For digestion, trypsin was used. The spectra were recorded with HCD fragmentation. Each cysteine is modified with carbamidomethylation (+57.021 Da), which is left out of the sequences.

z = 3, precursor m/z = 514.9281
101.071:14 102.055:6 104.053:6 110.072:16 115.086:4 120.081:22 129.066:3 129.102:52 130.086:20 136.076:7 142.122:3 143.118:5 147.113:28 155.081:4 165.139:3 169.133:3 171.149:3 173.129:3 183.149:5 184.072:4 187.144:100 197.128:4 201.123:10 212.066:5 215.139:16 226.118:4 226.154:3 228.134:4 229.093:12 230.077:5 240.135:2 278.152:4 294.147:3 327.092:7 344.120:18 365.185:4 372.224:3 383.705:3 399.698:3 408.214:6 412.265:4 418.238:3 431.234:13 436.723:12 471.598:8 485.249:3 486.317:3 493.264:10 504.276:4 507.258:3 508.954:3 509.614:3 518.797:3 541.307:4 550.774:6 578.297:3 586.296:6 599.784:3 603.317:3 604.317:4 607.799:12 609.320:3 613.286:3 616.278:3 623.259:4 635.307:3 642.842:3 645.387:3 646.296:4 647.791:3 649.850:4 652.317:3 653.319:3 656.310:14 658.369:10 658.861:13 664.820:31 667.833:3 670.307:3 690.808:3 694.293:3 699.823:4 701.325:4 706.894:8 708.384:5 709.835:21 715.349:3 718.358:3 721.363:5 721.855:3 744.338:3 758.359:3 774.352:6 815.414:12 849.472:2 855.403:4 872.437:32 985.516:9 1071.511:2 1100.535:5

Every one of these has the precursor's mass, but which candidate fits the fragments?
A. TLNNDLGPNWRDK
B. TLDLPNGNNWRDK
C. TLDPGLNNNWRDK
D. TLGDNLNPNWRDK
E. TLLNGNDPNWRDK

The peptide is TLNNDLGPNWRDK (A). Matched b and y ion counts: 16 for A, 9 for B, 7 for C, 9 for D and 9 for E.

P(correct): 0.99
Matched peaks:
a2 187.144
y1-H2O 129.102
y7 872.437
y11^2 664.820
y1 147.113
y1-NH3 130.086
internal NND 344.120
b2 215.139
y11-NH3^2 656.310
y6 815.414
y7^2 436.723
y10^2 607.799
internal NN 229.093
y8^2 493.264
y8 985.516
y6^2 408.214
y9^2 550.774
y12^2 721.363
internal ND 230.077
y9 1100.535
y7-NH3 855.403
internal LN 228.134
y4 604.317
internal GP 155.081
b2-H2O 197.128
y3 418.238
b6-H2O 653.319
y6-NH3^2 399.698
y5 718.358
y4-NH3^2 294.147